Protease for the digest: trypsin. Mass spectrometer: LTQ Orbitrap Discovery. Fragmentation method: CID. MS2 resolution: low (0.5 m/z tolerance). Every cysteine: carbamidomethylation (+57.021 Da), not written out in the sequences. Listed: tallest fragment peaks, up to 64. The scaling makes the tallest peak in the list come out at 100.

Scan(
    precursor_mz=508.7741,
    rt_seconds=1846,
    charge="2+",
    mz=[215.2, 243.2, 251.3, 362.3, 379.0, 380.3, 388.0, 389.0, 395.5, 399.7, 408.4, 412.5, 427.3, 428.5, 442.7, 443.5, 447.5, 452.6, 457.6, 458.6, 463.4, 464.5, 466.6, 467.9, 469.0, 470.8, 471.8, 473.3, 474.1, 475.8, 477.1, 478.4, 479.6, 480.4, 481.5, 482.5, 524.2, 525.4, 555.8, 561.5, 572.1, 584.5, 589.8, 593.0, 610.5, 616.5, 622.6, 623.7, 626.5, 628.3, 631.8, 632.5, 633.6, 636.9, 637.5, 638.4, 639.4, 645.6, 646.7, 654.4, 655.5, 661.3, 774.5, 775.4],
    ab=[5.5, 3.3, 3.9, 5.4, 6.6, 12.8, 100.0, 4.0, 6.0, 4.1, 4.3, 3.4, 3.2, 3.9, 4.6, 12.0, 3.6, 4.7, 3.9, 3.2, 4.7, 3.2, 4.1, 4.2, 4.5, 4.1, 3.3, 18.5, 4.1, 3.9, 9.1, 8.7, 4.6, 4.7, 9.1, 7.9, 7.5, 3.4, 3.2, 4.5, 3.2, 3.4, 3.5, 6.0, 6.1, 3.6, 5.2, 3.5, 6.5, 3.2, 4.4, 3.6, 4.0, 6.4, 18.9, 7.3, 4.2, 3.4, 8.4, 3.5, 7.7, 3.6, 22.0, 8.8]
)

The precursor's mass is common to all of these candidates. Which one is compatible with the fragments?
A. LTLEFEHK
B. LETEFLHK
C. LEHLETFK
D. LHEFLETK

LEHLETFK, choice C. Matching the b and y ions to the spectrum gives 3 for A, 5 for B, 10 for C and 4 for D.

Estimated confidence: 99%
Fragment annotation:
m/z 215.2: a2
m/z 243.2: b2
m/z 380.3: b3
m/z 388.0: y6(2+)
m/z 395.5: y3
m/z 443.5: y7-H2O(2+)
m/z 622.6: b5
m/z 637.5: y5
m/z 638.4: y5+i
m/z 774.5: y6
m/z 775.4: y6+i